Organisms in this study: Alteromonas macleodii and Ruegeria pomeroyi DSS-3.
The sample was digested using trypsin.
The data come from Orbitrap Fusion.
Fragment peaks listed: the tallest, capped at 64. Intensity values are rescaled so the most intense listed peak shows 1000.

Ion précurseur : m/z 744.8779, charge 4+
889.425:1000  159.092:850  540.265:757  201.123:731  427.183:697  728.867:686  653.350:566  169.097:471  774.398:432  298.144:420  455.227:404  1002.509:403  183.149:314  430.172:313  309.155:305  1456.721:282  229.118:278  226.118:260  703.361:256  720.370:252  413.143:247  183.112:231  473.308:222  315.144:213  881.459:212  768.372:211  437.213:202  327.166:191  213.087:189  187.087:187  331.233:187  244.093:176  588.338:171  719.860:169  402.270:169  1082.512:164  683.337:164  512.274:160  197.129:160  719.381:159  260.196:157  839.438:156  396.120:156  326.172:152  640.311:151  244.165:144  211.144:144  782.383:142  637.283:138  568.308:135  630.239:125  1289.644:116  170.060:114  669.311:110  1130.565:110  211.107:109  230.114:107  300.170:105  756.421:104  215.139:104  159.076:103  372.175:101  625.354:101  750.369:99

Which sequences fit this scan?
1. EVPAEELIWQDPIPAGTQIDADDAAALK (secure)

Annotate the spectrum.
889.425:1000 [y9]  159.092:850 [immonium W]  540.265:757 [PAEEL internal]  201.123:731 [a2]  427.183:697 [PAEE internal]  728.867:686 [y15++]  653.350:566 [PAEELI internal]  169.097:471 [PA internal]  774.398:432 [y8]  298.144:420 [n/a]  455.227:404 [PAGTQ internal]  1002.509:403 [y10]  183.149:314 [PI-CO internal]  430.172:313 [WQD internal]  309.155:305 [n/a]  1456.721:282 [y15]  229.118:278 [b2]  226.118:260 [PAG internal]  703.361:256 [y7]  720.370:252 [n/a]  413.143:247 [n/a]  183.112:231 [n/a]  473.308:222 [y5]  315.144:213 [WQ internal]  881.459:212 [b8]  768.372:211 [b7]  437.213:202 [n/a]  327.166:191 [PAGT internal]  213.087:189 [DP internal]  187.087:187 [n/a]  331.233:187 [y3]  244.093:176 [QD internal]  588.338:171 [y6]  719.860:169 [y15-H2O++]  402.270:169 [y4]  1082.512:164 [n/a]  683.337:164 [n/a]  512.274:160 [n/a]  197.129:160 [VP internal]  719.381:159 [n/a]  260.196:157 [y2]  839.438:156 [n/a]  396.120:156 [n/a]  326.172:152 [b3]  640.311:151 [n/a]  244.165:144 [n/a]  211.144:144 [PI internal]  782.383:142 [n/a]  637.283:138 [b6-H2O]  568.308:135 [PAGTQI internal]  630.239:125 [n/a]  1289.644:116 [n/a]  170.060:114 [n/a]  669.311:110 [n/a]  1130.565:110 [y11]  211.107:109 [b2-H2O]  230.114:107 [TQ internal]  300.170:105 [IW internal]  756.421:104 [n/a]  215.139:104 [n/a]  159.076:103 [GT internal]  372.175:101 [EEL internal]  625.354:101 [n/a]  750.369:99 [b7-H2O]

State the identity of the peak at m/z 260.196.
The ion y2 gives the peak at m/z 260.196; it corresponds to the last 2 residues (LK), charge 1+.

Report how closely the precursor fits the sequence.
The theoretical value, m/z 744.8764, yields a relative error of +2.0 ppm.

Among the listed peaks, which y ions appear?
y2, y3, y4, y5, y6, y7, y8, y9, y10, y11 and y15.